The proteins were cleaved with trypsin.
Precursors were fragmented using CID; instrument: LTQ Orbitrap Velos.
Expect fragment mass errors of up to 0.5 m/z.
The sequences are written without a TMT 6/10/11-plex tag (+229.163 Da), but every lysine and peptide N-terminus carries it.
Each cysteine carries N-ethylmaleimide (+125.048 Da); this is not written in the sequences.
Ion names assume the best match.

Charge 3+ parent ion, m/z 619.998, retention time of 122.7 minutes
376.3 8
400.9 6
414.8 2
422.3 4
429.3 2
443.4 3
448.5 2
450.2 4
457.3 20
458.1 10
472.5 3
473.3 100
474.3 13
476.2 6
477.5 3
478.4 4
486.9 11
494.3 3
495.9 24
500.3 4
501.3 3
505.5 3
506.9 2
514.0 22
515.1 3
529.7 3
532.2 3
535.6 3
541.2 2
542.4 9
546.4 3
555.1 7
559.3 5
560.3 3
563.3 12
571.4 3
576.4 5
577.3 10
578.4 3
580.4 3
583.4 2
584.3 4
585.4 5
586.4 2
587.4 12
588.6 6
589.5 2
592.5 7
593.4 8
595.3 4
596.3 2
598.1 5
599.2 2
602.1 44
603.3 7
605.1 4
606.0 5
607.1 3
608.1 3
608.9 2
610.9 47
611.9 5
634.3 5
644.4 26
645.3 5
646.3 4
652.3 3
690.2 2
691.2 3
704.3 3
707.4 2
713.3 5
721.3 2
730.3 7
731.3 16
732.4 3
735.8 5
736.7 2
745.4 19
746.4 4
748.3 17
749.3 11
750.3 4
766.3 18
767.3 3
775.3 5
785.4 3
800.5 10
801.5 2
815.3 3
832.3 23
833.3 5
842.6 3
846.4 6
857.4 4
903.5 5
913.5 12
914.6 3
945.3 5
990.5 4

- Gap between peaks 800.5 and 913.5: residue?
  The gap equals 113.0 and corresponds to leucine or isoleucine (L/I), which has a residue mass of 113.1.

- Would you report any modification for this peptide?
  No, none.

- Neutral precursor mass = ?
  1856.972 Da, found by subtracting 1.00728 from the m/z and multiplying the difference by 3.

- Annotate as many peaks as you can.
  532.2 y3 | 775.3 y5 | 832.3 y6 | 945.3 y7 | 800.5 b5 | 913.5 b6 | 457.3 b6(2+) | 514.0 b7(2+) | 542.4 b8(2+) | 473.3 y7(2+) or a3 | 801.5 b5 iso1 | 833.3 y6 iso1 | 914.6 b6 iso1

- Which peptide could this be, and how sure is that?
  ASILWLIGENCER (99%)

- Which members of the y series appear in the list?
  y3, y5, y6 and y7.